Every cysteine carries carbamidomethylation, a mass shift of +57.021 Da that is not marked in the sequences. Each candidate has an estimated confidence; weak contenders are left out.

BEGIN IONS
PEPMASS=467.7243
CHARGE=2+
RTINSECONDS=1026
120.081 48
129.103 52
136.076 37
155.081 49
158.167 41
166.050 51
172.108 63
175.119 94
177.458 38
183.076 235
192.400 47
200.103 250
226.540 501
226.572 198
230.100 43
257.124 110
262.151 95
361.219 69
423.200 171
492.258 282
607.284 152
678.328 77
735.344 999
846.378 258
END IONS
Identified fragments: 175.119 -> y1; 262.151 -> y2; 361.219 -> y3; 492.258 -> y4; 607.284 -> y5; 678.328 -> y6; 735.344 -> y7; 200.103 -> b2; 257.124 -> b3; 846.378 -> y8-NH3; 423.200 -> y8-H2O²⁺; 183.076 -> b2-NH3; 172.108 -> a2
Best candidate: AQGADMVSR [very high, 99%]
Molecular formula: C36H63N13O14S
Calculated mass: 933.4338 Da
Matched intensity: 72%
Backbone bonds with an ion: 7 of 8
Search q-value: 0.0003
Neutral mass: 933.434 Da

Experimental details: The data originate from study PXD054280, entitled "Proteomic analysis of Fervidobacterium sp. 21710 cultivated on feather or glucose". The sample: organism: Fervidobacterium sp; strain: DSM 21710; genome: CP126500. Enzymatic digestion was performed using trypsin. Measurements were performed with Orbitrap Exploris 480 as the instrument.